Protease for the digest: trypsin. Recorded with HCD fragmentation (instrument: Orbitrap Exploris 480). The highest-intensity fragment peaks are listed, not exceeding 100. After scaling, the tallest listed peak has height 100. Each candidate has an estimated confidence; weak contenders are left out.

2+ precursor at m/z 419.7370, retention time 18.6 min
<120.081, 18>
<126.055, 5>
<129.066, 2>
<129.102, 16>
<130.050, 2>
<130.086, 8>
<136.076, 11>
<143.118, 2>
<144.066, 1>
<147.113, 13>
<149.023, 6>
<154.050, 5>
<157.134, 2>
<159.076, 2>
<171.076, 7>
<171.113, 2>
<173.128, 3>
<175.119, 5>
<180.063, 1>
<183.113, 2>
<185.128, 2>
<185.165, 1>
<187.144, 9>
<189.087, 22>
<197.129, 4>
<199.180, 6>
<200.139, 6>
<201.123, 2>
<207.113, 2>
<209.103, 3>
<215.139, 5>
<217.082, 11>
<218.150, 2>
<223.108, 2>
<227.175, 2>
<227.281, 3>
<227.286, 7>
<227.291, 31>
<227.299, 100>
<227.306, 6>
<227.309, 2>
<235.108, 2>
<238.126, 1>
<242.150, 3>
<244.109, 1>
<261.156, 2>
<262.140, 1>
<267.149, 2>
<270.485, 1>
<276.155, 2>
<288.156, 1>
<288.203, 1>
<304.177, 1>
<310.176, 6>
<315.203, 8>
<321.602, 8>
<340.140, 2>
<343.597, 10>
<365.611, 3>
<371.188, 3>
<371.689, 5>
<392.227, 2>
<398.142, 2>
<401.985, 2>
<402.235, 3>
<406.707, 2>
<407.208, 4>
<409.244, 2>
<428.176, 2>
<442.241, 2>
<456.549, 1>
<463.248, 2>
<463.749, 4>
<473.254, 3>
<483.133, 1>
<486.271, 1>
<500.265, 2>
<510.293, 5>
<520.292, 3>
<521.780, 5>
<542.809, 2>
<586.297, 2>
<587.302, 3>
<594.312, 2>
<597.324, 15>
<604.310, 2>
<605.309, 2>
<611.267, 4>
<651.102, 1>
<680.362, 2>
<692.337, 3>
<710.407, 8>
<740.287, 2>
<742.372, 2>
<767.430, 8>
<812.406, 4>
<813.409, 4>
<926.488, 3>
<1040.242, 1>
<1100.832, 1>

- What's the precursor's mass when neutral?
  Subtract 1.00728 from the m/z and multiply the result by 2: 837.459 Da.

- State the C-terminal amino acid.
  It is lysine (K).

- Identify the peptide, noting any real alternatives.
  AGLSTVYK
Match confidence: near certain
Other candidates: none found

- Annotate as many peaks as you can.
  147.11: y1 +K, 310.18: y2 +Y, 409.24: y3 +V, 510.29: y4 +T, 597.32: y5 +S, 710.41: y6 +L, 767.43: y7 +G, 129.07: b2 +AG, 242.15: b3 +L, 129.10: y1-H2O, 130.09: y1-NH3, 136.08: Y immonium

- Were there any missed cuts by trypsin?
  No, none.

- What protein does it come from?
  Leucine-rich repeat LGI family member 2 (LGI2, Q8N0V4), residues 348 to 355.

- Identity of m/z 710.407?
  m/z 710.407 is y6: the last 6 residues (LSTVYK), charge 1+.